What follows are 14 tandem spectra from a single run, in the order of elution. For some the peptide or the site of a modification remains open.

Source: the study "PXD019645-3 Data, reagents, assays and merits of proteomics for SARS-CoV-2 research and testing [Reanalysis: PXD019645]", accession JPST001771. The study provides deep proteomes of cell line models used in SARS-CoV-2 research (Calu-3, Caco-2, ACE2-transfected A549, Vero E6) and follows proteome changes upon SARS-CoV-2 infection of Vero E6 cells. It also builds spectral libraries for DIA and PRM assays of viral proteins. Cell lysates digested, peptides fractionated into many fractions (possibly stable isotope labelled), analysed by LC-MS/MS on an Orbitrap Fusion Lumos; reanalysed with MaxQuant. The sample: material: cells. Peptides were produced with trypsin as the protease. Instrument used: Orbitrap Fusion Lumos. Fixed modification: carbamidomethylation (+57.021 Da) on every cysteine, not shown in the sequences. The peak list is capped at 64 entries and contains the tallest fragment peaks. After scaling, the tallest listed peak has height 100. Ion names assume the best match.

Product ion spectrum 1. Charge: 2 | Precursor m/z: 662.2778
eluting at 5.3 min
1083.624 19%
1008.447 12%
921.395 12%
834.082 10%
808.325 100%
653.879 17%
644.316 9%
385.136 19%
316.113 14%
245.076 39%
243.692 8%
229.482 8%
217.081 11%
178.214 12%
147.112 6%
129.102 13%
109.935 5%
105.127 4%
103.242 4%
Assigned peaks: 217.081 -> a2+ | 245.076 -> b2+ | 316.113 -> b3+ | 385.136 -> b4-H2O+ | 808.325 -> y7+ | 921.395 -> y8+ | 1008.447 -> y9+
Peptide call: DEASLPDCSSSR
Posterior probability: 90%
Monoisotopic mass: 1322.5409 Da; Residues the ladder does not order: D1-E2, P6-R12

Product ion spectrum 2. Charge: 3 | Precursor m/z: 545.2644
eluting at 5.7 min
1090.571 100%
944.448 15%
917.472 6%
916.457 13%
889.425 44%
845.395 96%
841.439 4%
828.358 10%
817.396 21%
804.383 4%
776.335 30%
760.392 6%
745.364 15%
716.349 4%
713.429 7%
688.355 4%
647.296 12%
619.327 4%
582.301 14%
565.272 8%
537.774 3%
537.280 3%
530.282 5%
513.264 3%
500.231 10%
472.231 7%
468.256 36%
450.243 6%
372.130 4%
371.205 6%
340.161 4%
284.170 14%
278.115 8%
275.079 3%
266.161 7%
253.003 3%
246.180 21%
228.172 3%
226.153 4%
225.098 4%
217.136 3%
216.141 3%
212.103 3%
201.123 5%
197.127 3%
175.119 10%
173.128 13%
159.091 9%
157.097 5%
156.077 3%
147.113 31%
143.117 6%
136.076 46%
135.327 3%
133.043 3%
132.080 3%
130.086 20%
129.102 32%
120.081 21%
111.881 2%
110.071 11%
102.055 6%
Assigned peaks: 102.055 -> E immonium | 110.071 -> H immonium | 120.081 -> F immonium | 129.102 -> y1-H2O+ | 130.086 -> y1-NH3+ | 133.043 -> C(cam) immonium | 136.076 -> Y immonium | 147.113 -> y1+ | 212.103 -> internal-PN | 225.098 -> internal-SH | 226.153 -> b2+ | 266.161 -> y2-H2O+ | 275.079 -> internal-NC | 278.115 -> internal-YN | 284.170 -> y2+ | 371.205 -> y3+ | 372.130 -> internal-PNC | 450.243 -> y4-H2O+ | 468.256 -> y4+ | 472.231 -> a4+ | 500.231 -> b4+ | 565.272 -> y5-NH3+ | 582.301 -> y5+ | 647.296 -> b5+ | 745.364 -> y6+ | 776.335 -> b6+ | 817.396 -> prec++ | 889.425 -> b7+
Peptide call: KPNCFELYNPSHK
Posterior probability: 99%
Monoisotopic mass: 1632.7719 Da; Residues the ladder does not order: K1-P2, N3-C4

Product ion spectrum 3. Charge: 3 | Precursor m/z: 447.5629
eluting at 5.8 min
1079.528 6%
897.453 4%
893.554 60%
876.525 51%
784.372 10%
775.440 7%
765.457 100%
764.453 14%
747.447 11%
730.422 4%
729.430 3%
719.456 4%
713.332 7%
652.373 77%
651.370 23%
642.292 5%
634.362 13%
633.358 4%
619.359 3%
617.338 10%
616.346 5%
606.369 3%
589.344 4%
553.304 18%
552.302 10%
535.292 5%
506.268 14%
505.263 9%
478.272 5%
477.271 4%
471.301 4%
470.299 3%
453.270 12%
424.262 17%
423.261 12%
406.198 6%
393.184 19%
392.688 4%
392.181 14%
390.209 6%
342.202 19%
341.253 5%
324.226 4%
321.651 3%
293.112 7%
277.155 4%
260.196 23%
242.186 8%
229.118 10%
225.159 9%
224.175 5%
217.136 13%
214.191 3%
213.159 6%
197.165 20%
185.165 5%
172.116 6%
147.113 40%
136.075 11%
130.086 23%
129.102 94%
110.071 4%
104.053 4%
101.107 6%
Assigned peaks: 104.053 -> M immonium | 110.071 -> H immonium | 217.136 -> a2+ | 321.651 -> y6++ | 390.209 -> y4+ | 392.688 -> y8++ | 642.292 -> y6+ | 713.332 -> y7+ | 784.372 -> y8+ | 897.453 -> y9+ | 1079.528 -> b11+
Peptide call: MLQALAAHDAGSR
Posterior probability: 85%
Monoisotopic mass: 1339.6667 Da; Residues the ladder does not order: M1-A4, H8-D9, A10-G11, S12-R13
Apparently also in the isolation window: KLVEYLK [z=2] - 147.113 -> y1+ | 242.186 -> b2+ | 260.196 -> y2+ | 341.253 -> b3+ | 423.261 -> y3+ | 470.299 -> b4+ | 552.302 -> y4+ | 633.358 -> b5+ | 651.370 -> y5+ | 764.453 -> y6+

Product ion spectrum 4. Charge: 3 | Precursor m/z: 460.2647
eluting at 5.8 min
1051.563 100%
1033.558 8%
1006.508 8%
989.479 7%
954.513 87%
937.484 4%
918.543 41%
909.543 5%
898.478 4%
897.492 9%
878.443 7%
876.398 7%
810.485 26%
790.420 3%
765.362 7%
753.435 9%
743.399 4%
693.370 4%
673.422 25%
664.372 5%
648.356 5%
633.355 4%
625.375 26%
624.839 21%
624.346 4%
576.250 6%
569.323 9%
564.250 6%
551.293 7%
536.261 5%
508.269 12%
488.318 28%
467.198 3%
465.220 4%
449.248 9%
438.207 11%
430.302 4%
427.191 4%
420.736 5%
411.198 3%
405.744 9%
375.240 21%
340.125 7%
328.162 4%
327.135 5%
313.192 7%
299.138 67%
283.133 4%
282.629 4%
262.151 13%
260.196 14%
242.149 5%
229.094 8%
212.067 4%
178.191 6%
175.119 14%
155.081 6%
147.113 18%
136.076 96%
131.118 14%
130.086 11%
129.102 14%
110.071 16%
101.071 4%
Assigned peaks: 101.071 -> Q immonium | 110.071 -> H immonium | 129.102 -> y1-H2O+ | 130.086 -> y1-NH3+ | 147.113 -> y1+ | 242.149 -> b2+ | 260.196 -> y2+ | 328.162 -> internal-NNV | 405.744 -> y8++ | 430.302 -> y4+ | 465.220 -> internal-NNVH | 551.293 -> b5-H2O+ | 569.323 -> y11++ | 624.346 -> y12-H2O++ | 624.839 -> y12-NH3++ | 633.355 -> y12++ | 673.422 -> y7+ | 810.485 -> y8+ | 909.543 -> y9+ | 989.479 -> b10-NH3+ | 1006.508 -> b10+
Peptide call: LQNNVHGSVGIIK
Posterior probability: 99%
Monoisotopic mass: 1377.7728 Da; Residues the ladder does not order: G7-V9

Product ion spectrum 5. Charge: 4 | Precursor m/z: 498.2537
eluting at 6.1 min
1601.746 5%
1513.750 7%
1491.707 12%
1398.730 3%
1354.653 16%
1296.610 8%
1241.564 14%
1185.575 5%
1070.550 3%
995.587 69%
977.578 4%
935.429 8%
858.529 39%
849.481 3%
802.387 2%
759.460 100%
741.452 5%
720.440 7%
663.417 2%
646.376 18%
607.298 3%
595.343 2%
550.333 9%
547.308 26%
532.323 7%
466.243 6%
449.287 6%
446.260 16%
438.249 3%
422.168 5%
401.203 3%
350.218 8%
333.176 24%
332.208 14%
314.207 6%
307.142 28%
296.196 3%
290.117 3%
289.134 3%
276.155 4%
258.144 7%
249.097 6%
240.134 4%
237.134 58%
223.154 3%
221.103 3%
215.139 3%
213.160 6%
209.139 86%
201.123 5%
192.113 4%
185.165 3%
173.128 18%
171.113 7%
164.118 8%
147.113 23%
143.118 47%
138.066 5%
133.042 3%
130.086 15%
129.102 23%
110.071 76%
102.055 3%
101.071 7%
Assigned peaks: 101.071 -> Q immonium | 110.071 -> H immonium | 129.102 -> y1-H2O+ | 130.086 -> y1-NH3+ | 133.042 -> C(cam) immonium | 143.118 -> a2+ | 147.113 -> y1+ | 171.113 -> b2+ | 240.134 -> b3-H2O+ | 258.144 -> b3+ | 289.134 -> y2-H2O+ | 290.117 -> y2-NH3+ | 296.196 -> internal-LSL-H2O | 307.142 -> y2+ | 314.207 -> internal-LSL | 422.168 -> y3+ | 466.243 -> internal-SLQH | 607.298 -> y16+++ | 1241.564 -> y11+ | 1354.653 -> y12+ | 1491.707 -> y13+ | 1601.746 -> y14-H2O+
Peptide call: GLSLQHIGRPHSGIDDCK
Posterior probability: 90%
Monoisotopic mass: 1988.9850 Da; Residues the ladder does not order: G1-L2, L4-Q5, G8-D15

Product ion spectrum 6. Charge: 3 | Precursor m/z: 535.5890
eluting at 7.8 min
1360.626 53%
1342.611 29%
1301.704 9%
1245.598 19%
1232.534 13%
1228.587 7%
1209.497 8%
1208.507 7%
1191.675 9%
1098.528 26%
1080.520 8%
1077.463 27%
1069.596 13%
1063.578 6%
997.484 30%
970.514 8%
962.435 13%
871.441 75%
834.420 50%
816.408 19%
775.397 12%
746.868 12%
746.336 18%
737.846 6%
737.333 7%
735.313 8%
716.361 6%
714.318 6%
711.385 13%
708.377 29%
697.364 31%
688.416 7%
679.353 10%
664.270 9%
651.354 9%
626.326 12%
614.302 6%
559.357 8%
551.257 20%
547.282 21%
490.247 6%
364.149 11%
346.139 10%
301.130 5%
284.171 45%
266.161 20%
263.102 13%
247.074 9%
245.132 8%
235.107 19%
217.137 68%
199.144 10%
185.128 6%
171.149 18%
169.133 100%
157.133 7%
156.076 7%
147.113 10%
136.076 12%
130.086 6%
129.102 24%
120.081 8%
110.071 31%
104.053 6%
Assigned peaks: 104.053 -> M immonium | 110.071 -> H immonium | 120.081 -> F immonium | 129.102 -> y1-H2O+ | 130.086 -> y1-NH3+ | 136.076 -> Y immonium | 147.113 -> y1+ | 217.137 -> a2+ | 235.107 -> internal-DF-CO | 245.132 -> b2+ | 247.074 -> internal-MD | 263.102 -> internal-DF | 266.161 -> y2-H2O+ | 284.171 -> y2+ | 301.130 -> internal-YH | 346.139 -> internal-DFT-H2O | 364.149 -> internal-DFT | 614.302 -> y10-H2O++ | 626.326 -> y5+ | 679.353 -> y6-H2O+ | 697.364 -> y6+ | 737.333 -> y12-H2O++ | 746.336 -> y12++ | 816.408 -> y7-H2O+ | 834.420 -> y7+ | 997.484 -> y8+ | 1080.520 -> y9-H2O+ | 1098.528 -> y9+ | 1245.598 -> y10+ | 1342.611 -> y11-H2O+ | 1360.626 -> y11+
Peptide call: LMDFTYHANIDHK
Posterior probability: 50%
Other possibilities: LMDFTYHANLDHK (50%)
The sequence fits with Ile and with Leu.

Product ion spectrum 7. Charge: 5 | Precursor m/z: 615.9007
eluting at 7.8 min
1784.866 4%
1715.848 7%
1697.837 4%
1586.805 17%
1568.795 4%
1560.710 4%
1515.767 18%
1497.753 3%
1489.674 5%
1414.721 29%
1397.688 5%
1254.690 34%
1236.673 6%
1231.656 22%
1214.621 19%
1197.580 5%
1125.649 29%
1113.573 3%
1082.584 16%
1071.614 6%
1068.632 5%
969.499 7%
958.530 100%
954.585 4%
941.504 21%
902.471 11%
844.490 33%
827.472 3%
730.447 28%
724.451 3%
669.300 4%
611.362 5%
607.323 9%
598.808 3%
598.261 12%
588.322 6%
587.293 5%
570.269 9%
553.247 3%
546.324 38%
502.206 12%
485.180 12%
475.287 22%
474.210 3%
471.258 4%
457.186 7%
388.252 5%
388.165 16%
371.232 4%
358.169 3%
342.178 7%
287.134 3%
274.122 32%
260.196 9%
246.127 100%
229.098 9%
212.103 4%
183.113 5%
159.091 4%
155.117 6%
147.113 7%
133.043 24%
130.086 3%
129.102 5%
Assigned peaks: 129.102 -> b2++ | 133.043 -> C(cam) immonium | 159.091 -> W immonium | 611.362 -> y5-NH3+ | 724.451 -> y6-NH3+ | 902.471 -> b8+ | 954.585 -> y8+ | 1068.632 -> y9+ | 1113.573 -> b10+ | 1125.649 -> y10+ | 1236.673 -> y11-H2O+ | 1254.690 -> y11+ | 1397.688 -> y12-NH3+ | 1414.721 -> y12+ | 1489.674 -> b13+ | 1497.753 -> y13-H2O+ | 1515.767 -> y13+ | 1560.710 -> b14+ | 1568.795 -> y14-H2O+ | 1586.805 -> y14+ | 1697.837 -> y15-H2O+ | 1715.848 -> y15+ | 1784.866 -> y16-H2O+
Peptide call: KKGETWATPNCSEATCEGNNVISLRPR
Posterior probability: 90%
Monoisotopic mass: 3074.4662 Da; Residues the ladder does not order: G3-T8, P9-N10, C11-S12, N20-R27
Apparently also in the isolation window: CLNNLAASQLK [z=2] - 147.113 -> y1+ | 260.196 -> y2+ | 274.122 -> b2+ | 388.165 -> b3+ | 475.287 -> y4+ | 502.206 -> b4+ | 546.324 -> y5+ | 730.447 -> y7+ | 844.490 -> y8+ | 958.530 -> y9+ | 1071.614 -> y10+

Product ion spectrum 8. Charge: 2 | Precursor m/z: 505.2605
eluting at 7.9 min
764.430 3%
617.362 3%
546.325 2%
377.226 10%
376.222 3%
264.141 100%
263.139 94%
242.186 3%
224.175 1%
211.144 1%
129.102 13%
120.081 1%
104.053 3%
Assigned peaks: 104.053 -> M immonium | 120.081 -> F immonium | 129.102 -> y1-H2O+ | 546.325 -> y5+ | 617.362 -> y6+ | 764.430 -> y7+
Peptide call: GGMFAGQLTK
Posterior probability: 90%
Monoisotopic mass: 1008.5063 Da; Residues the ladder does not order: G1-M3, G6-K10

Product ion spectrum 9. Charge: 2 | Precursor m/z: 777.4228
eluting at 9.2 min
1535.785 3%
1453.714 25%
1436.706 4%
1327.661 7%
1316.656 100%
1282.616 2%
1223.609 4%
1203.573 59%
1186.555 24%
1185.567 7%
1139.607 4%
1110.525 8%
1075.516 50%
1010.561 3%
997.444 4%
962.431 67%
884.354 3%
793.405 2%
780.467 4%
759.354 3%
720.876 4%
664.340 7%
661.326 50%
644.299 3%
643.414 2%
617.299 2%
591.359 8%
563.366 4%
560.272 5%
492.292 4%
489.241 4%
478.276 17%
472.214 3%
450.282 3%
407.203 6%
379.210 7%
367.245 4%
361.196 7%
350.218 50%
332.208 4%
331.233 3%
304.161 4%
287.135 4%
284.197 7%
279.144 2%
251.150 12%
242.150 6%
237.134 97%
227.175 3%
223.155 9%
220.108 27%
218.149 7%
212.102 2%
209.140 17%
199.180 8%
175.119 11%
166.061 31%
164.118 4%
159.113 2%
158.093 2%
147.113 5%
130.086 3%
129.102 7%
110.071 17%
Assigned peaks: 110.071 -> H immonium | 129.102 -> y1-H2O+ | 130.086 -> y1-NH3+ | 147.113 -> y1+ | 199.180 -> a2+ | 218.149 -> y2+ | 227.175 -> b2+ | 284.197 -> b3+ | 331.233 -> y3+ | 643.414 -> y6+ | 664.340 -> y12++ | 720.876 -> y13++ | 780.467 -> y7+ | 1010.561 -> y9+ | 1110.525 -> b10+ | 1139.607 -> y10+ | 1223.609 -> b11+ | 1327.661 -> y12+
Peptide call: LLGMETEHQALLAK
Posterior probability: 90%
Monoisotopic mass: 1552.8283 Da; Residues the ladder does not order: T6-E7, Q9-A10

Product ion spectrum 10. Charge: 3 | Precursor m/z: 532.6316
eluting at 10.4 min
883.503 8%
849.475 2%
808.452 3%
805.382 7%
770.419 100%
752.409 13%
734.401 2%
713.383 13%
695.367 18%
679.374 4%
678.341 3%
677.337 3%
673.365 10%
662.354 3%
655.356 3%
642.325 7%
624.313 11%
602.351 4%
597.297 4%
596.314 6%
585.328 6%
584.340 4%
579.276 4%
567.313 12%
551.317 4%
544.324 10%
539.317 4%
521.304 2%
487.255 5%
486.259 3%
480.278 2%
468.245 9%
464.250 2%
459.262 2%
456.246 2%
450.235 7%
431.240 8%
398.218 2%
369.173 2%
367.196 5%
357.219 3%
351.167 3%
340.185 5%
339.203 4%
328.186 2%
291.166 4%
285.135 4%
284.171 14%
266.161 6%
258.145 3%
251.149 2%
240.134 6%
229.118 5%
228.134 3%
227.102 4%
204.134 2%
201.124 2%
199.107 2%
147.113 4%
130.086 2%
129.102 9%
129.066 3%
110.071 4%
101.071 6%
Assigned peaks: 101.071 -> Q immonium | 110.071 -> H immonium | 129.102 -> y1-H2O+ | 130.086 -> y1-NH3+ | 147.113 -> y1+ | 199.107 -> internal-PE-CO | 201.124 -> internal-VE-CO | 227.102 -> internal-PE | 228.134 -> internal-VQ | 229.118 -> internal-VE | 240.134 -> b2-H2O+ | 258.145 -> b2+ | 266.161 -> y2-H2O+ | 284.171 -> y2+ | 285.135 -> internal-FH | 328.186 -> internal-VEV | 339.203 -> b3-H2O+ | 340.185 -> b3-NH3+ | 398.218 -> internal-LFH | 431.240 -> y3+ | 456.246 -> internal-VEVQ | 468.245 -> b4-H2O+ | 486.259 -> b4+ | 487.255 -> internal-PELF | 544.324 -> y4+ | 567.313 -> b5-H2O+ | 585.328 -> b5+ | 624.313 -> internal-PELFH | 655.356 -> y5-H2O+ | 673.365 -> y5+ | 695.367 -> b6-H2O+ | 713.383 -> b6+ | 752.409 -> y6-H2O+ | 770.419 -> y6+ | 808.452 -> b7-H2O+ | 883.503 -> y7+
Peptide call: EKVEVQLPELFHK
Posterior probability: 99%
Monoisotopic mass: 1594.8719 Da; Residues the ladder does not order: E1-K2, V3-E4

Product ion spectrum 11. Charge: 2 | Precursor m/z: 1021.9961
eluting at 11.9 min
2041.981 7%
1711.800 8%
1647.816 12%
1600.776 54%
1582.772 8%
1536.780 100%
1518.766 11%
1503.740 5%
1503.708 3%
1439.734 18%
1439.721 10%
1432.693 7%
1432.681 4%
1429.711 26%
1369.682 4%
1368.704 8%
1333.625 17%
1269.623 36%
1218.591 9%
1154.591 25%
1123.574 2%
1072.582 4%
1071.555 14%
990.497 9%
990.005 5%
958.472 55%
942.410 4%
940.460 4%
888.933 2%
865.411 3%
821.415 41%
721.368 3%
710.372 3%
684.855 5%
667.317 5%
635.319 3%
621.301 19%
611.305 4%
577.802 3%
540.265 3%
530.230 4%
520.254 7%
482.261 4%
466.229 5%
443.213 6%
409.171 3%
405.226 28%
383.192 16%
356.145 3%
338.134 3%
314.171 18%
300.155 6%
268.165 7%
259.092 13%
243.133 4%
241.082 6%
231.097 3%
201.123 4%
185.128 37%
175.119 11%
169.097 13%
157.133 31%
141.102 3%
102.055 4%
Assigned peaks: 102.055 -> E immonium | 141.102 -> internal-PA-CO | 157.133 -> a2+ | 169.097 -> internal-PA | 175.119 -> y1+ | 185.128 -> b2+ | 201.123 -> internal-TV | 231.097 -> internal-EE-CO | 241.082 -> internal-EE-H2O | 243.133 -> internal-LE | 259.092 -> internal-EE | 268.165 -> internal-PAV | 314.171 -> b3+ | 338.134 -> internal-EEP-H2O | 356.145 -> internal-EEP | 383.192 -> internal-PAVD | 405.226 -> y3+ | 443.213 -> b4+ | 520.254 -> y4+ | 530.230 -> internal-PAVDM[Oxidation] | 540.265 -> b5+ | 611.305 -> b6+ | 621.301 -> y5+ | 635.319 -> y11-CH4SO++ | 667.317 -> y11++ | 710.372 -> b7+ | 821.415 -> y7+ | 865.411 -> y15++ | 940.460 -> y8-H2O+ | 958.472 -> y8+ | 1071.555 -> y9+ | 1154.591 -> y10-CH4SO+ | 1218.591 -> y10+ | 1269.623 -> y11-CH4SO+ | 1333.625 -> y11+ | 1432.693 -> y12+ | 1439.734 -> y13-CH4SO+ | 1503.740 -> y13+ | 1536.780 -> y14-CH4SO+ | 1582.772 -> y14-H2O+ | 1600.776 -> y14+ | 1711.800 -> y15-H2O+
Peptide call: ALEEPAVDM[Oxidation]LHTVTDMVR
Posterior probability: 99%
Monoisotopic mass: 2041.9813 Da; Residues the ladder does not order: A1-L2, T12-V13, M16-V17

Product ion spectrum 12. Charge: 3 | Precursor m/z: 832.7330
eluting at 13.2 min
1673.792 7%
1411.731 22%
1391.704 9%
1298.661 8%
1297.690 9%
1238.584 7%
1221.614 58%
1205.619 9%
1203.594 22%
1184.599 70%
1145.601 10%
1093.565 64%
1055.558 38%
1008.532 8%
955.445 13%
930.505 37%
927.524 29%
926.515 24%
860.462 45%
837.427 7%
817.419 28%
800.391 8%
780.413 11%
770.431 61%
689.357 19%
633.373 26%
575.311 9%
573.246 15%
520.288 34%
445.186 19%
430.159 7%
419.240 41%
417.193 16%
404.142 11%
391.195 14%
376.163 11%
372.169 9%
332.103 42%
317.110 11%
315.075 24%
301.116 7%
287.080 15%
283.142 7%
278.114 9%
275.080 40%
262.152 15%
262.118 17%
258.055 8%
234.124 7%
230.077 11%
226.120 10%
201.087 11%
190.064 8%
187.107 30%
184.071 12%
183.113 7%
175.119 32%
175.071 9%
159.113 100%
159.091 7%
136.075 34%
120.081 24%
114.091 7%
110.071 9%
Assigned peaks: 110.071 -> H immonium | 120.081 -> F immonium | 136.075 -> Y immonium | 159.113 -> a2+ | 175.071 -> internal-SS | 175.119 -> y1+ | 187.107 -> b2+ | 230.077 -> internal-ND | 234.124 -> internal-NF-CO | 262.118 -> internal-NF | 278.114 -> internal-YN | 301.116 -> internal-NDA | 317.110 -> internal-SND | 376.163 -> internal-NFN | 404.142 -> internal-SSND | 419.240 -> y3+ | 520.288 -> y4+ | 633.373 -> y5+ | 770.431 -> y6+ | 926.515 -> y8+ | 1055.558 -> y9+ | 1184.599 -> y10+ | 1297.690 -> y11+ | 1411.731 -> y12+
Peptide call: SVSSNDAYNFNLEEGVHLTPFR
Posterior probability: 99%
Monoisotopic mass: 2495.1717 Da; Residues the ladder does not order: S1-V2, S3-F10, G15-V16, P20-F21

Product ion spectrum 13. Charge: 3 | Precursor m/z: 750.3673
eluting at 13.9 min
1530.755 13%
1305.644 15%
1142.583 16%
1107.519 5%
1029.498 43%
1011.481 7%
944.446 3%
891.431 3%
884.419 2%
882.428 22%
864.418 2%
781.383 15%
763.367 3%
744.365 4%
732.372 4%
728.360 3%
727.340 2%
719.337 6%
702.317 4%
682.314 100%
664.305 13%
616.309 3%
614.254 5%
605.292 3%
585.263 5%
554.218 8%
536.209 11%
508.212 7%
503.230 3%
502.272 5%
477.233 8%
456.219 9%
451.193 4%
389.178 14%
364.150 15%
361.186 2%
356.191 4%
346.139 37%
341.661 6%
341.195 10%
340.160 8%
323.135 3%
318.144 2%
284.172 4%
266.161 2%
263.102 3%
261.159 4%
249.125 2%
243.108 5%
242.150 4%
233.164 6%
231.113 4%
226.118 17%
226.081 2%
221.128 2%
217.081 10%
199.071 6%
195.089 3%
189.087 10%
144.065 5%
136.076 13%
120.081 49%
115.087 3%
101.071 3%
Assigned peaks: 101.071 -> Q immonium | 120.081 -> F immonium | 136.076 -> Y immonium | 189.087 -> a2+ | 195.089 -> internal-GH | 199.071 -> b2-H2O+ | 217.081 -> b2+ | 221.128 -> internal-TF-CO | 226.118 -> internal-PQ | 231.113 -> internal-TF-H2O | 233.164 -> internal-FL-CO | 242.150 -> internal-LQ | 243.108 -> internal-QN | 249.125 -> internal-TF | 261.159 -> internal-FL | 266.161 -> y2-H2O+ | 284.172 -> y2+ | 340.160 -> internal-QNP | 341.195 -> y3+ | 341.661 -> y6++ | 346.139 -> b3-H2O+ | 356.191 -> internal-LQN | 364.150 -> b3+ | 456.219 -> y4+ | 477.233 -> b4+ | 536.209 -> internal-PEDGH | 585.263 -> y5+ | 605.292 -> b5+ | 664.305 -> y6-H2O+ | 682.314 -> y6+ | 719.337 -> b6+ | 744.365 -> prec-H2O+++ | 763.367 -> y7-H2O+ | 781.383 -> y7+ | 864.418 -> y8-H2O+ | 882.428 -> y8+ | 944.446 -> b8+ | 1011.481 -> y9-H2O+ | 1029.498 -> y9+ | 1142.583 -> y10+ | 1305.644 -> y11+ | 1530.755 -> y13+
Peptide call: DTFLQNPQYIFTVPEDGHK
Posterior probability: 99%
Monoisotopic mass: 2248.0800 Da; Residues the ladder does not order: D1-T2, P7-Q8, H18-K19

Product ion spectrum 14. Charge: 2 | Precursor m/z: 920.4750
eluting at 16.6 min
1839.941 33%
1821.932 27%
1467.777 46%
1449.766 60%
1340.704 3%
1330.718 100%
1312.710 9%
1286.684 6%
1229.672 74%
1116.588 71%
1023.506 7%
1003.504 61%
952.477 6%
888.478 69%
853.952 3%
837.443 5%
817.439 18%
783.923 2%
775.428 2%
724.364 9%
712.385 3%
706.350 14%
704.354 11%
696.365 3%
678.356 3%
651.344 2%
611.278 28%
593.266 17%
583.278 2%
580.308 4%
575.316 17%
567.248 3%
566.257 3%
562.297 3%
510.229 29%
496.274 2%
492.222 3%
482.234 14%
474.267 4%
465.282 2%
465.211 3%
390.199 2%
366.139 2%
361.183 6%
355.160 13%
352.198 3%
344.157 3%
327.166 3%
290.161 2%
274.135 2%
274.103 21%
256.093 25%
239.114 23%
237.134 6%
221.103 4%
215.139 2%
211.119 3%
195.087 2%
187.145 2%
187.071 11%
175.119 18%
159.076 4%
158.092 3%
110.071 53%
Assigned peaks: 110.071 -> H immonium | 158.092 -> y1-NH3+ | 159.076 -> a2+ | 175.119 -> y1+ | 187.071 -> b2+ | 187.145 -> internal-TL-CO | 211.119 -> internal-HT-CO | 215.139 -> internal-TL | 221.103 -> internal-HT-H2O | 237.134 -> internal-VH | 239.114 -> internal-HT | 256.093 -> b3-H2O+ | 274.103 -> b3+ | 344.157 -> y3-NH3+ | 352.198 -> internal-HTL | 355.160 -> b4-H2O+ | 361.183 -> y3+ | 465.282 -> internal-HTLL | 474.267 -> y4+ | 482.234 -> a5+ | 492.222 -> b5-H2O+ | 510.229 -> b5+ | 575.316 -> y5+ | 593.266 -> b6-H2O+ | 611.278 -> b6+ | 696.365 -> a7+ | 704.354 -> y6+ | 706.350 -> b7-H2O+ | 724.364 -> b7+ | 783.923 -> y14++ | 817.439 -> y7+ | 837.443 -> b8+ | 853.952 -> y16-H2O++ | 888.478 -> y8+ | 952.477 -> b9+ | 1003.504 -> y9+ | 1023.506 -> b10+ | 1116.588 -> y10+ | 1229.672 -> y11+ | 1312.710 -> y12-H2O+ | 1330.718 -> y12+ | 1449.766 -> y13-H2O+ | 1467.777 -> y13+ | 1839.941 -> prec+
Peptide call: DASVHTLLDALETLGER
Posterior probability: 99%
Monoisotopic mass: 1838.9374 Da; Residues the ladder does not order: D1-A2, G15-E16